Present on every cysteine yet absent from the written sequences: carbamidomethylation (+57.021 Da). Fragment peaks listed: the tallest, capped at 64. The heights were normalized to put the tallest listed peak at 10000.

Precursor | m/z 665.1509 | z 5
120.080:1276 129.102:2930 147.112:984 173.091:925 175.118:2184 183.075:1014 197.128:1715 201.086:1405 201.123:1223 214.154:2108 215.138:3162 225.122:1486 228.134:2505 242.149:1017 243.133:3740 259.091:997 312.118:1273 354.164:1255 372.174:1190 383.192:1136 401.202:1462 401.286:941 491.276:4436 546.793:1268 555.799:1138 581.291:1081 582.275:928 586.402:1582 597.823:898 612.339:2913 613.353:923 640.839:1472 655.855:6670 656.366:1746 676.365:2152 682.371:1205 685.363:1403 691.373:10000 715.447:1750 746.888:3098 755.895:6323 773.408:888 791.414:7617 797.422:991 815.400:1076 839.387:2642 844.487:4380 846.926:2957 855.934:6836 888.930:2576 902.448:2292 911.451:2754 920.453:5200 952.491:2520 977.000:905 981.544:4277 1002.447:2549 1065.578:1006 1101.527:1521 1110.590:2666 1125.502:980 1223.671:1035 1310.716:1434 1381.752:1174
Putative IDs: {"Q[+0.9840]LEVEKLELQSALEEAEASLEHEEGKILR": "95%"}
Mods: deamidation on Q1 | Monoisotopic mass: 3320.6987 Da | Precursor error: +5.8 ppm | Bonds covered: 17 of 28 | Source protein: Myosin-6 (MYH6, P13533) | Organism: Homo sapiens | Precursor neutral mass: 3320.718 Da
Peak labels:
120.080:1276 [none] 129.102:2930 [none] 147.112:984 [none] 173.091:925 [int. EA-CO] 175.118:2184 [y1] 183.075:1014 [int. EA-H2O] 197.128:1715 [none] 201.086:1405 [int. EA] 201.123:1223 [int. SL] 214.154:2108 [int. LQ-CO] 215.138:3162 [a2] 225.122:1486 [b2-H2O] 228.134:2505 [none] 242.149:1017 [int. LQ] 243.133:3740 [b2] 259.091:997 [int. EE] 312.118:1273 [none] 354.164:1255 [b3-H2O] 372.174:1190 [b3] 383.192:1136 [none] 401.202:1462 [int. SALE] 401.286:941 [y3] 491.276:4436 [y8^2+] 546.793:1268 [y9-H2O^2+] 555.799:1138 [y9^2+] 581.291:1081 [none] 582.275:928 [b5-H2O] 586.402:1582 [y5] 597.823:898 [none] 612.339:2913 [y10^2+] 613.353:923 [none] 640.839:1472 [b11-H2O^2+] 655.855:6670 [y11^2+] 656.366:1746 [none] 676.365:2152 [none] 682.371:1205 [y12-H2O^2+] 685.363:1403 [b12^2+] 691.373:10000 [y12^2+] 715.447:1750 [y6] 746.888:3098 [y13-H2O^2+] 755.895:6323 [y13^2+] 773.408:888 [none] 791.414:7617 [y14^2+] 797.422:991 [b14-H2O^2+] 815.400:1076 [none] 839.387:2642 [none] 844.487:4380 [y7] 846.926:2957 [y15-H2O^2+] 855.934:6836 [y15^2+] 888.930:2576 [none] 902.448:2292 [none] 911.451:2754 [y16-H2O^2+] 920.453:5200 [y16^2+] 952.491:2520 [b8-H2O] 977.000:905 [y17^2+] 981.544:4277 [y8] 1002.447:2549 [none] 1065.578:1006 [b9-H2O] 1101.527:1521 [none] 1110.590:2666 [y9] 1125.502:980 [none] 1223.671:1035 [y10] 1310.716:1434 [none] 1381.752:1174 [y12]

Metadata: The sample was prepared from Homo sapiens. Conditions of this sample: clinical group: histologically normal; time: fetal; material: heart; extract: basic reversed-phase peptide fractionation; method: basic reversed-phase fractionation, LTQ Orbitrap Elite; fraction: 23. Peptides were produced with trypsin as the protease. MS/MS fragmentation: HCD.